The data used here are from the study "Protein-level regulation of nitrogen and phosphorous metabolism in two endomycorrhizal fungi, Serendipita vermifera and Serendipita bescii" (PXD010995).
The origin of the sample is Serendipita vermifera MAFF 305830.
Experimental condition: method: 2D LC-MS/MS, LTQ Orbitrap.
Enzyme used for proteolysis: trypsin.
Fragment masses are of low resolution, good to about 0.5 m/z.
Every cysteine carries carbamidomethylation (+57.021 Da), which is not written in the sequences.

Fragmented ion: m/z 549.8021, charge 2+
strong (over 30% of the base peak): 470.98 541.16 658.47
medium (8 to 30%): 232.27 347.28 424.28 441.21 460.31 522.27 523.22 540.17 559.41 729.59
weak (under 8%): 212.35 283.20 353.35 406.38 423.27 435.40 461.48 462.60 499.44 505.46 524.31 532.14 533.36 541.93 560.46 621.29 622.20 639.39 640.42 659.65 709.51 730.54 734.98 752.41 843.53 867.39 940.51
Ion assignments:
mz,ion
232.27,y2 +GR
347.28,y3 +D
460.31,y4 +I
559.41,y5 +V
658.47,y6 +V
729.59,y7 +A
843.53,y8 +N
940.51,y9 +P
470.98,y9++
499.44,y10++ +G
441.21,b5
540.17,b6 +V
639.39,b7 +V
752.41,b8 +I
867.39,b9 +D
353.35,b4-NH3
423.27,b5-H2O
424.28,b5-NH3
522.27,b6-H2O
523.22,b6-NH3
621.29,b7-H2O
541.16,parent-H2O++
461.48,y4 13C
524.31,b6-NH3 13C
560.46,y5 13C
659.65,y6 13C
730.54,y7 13C
ID: TGPNAVVIDGR 99%
PTMs: none; Monoisotopic mass: 1097.5829 Da; Mass error: +6.1 ppm; Share of listed intensity explained: 89%; Source protein: Peptidase A1 domain-containing protein (M408DRAFT_73127, A0A0C2XAH9); Precursor neutral mass: 1097.590 Da; Stretches of unproven order: G10-R11